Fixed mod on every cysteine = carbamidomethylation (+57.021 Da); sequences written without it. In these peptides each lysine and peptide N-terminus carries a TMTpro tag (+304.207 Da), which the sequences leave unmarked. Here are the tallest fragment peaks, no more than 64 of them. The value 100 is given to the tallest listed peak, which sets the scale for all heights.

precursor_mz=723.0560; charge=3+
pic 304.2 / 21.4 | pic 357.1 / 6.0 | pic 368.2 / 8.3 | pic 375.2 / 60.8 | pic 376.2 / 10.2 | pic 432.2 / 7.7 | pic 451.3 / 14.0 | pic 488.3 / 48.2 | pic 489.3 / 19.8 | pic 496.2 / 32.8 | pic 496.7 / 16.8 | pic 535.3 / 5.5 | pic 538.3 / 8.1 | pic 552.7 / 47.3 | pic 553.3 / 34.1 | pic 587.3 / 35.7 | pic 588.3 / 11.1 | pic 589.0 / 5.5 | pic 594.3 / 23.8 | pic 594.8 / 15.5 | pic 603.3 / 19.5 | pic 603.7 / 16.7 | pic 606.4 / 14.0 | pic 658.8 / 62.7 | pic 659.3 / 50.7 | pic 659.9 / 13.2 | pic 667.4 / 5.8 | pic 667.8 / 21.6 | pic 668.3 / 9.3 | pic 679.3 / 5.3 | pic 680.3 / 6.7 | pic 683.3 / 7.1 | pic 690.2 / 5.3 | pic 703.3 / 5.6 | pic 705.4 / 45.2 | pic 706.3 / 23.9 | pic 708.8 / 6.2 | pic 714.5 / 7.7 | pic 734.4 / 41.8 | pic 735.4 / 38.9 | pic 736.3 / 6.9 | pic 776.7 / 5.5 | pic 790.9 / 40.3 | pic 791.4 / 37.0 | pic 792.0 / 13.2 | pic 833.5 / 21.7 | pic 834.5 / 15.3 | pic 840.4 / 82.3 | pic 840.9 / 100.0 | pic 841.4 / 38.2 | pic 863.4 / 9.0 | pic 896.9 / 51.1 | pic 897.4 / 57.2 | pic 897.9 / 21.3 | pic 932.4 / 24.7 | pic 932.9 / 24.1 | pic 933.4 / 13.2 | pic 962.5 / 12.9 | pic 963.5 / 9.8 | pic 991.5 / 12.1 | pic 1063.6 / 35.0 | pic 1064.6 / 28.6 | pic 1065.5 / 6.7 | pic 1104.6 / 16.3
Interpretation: TEAEQQITEVFVLAER
ID confidence: 99%
Modifications: only the fixed ones | Calculated monoisotopic mass: 2166.1493 Da | Error: -1.4 ppm | Share of listed intensity explained: 51% | Bonds covered: 12 of 15 | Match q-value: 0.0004 | From protein: Proliferation marker protein Ki-67 (MKI67, P46013) | Neutral mass: 2166.146 Da
Explained peaks: y2 304.2 | y3-18 357.1 | b4^2 or y6^2 368.2 | y3 375.2 | y3 isotope 376.2 | b5^2 432.2 | y4 488.3 | y4 isotope 489.3 | b2 535.3 | y5 587.3 | y10^2 589.0 | b8-18^2 594.3 | b8^2 603.3 | b3 606.4 | b9-18^2 658.8 | b9^2 667.8 | y6 734.4 | b11^2 790.9 | y7 833.5 | b12^2 840.9 | b5 863.4 | b13^2 897.4 | b14^2 932.4 | y8 962.5 | y8 isotope 963.5 | b6 991.5 | y9 1063.6 | y9 isotope 1064.6 | b7 1104.6

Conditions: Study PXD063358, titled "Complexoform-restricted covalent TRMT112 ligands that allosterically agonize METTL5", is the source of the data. This sample is of Homo sapiens origin. Experimental condition: strain: Ramos; material: cells; extract: streptavidin enrichment of probe-labelled proteins (protein-directed ABPP); method: TMT multiplex, MS3, Orbitrap; multiplexed conditions: DMSO or competitors FWG-1A, FWG-1B, FWG-2A, FWG-2B (50 µM, 3 h) followed by alkyne probes FWG-3A, FWG-3B, FWG-4A, FWG-4B (10 µM, 1 h); fraction: 05. Protease: trypsin. Precursors were fragmented using CID. Low-resolution MS/MS; allow 0.5 m/z on fragment masses.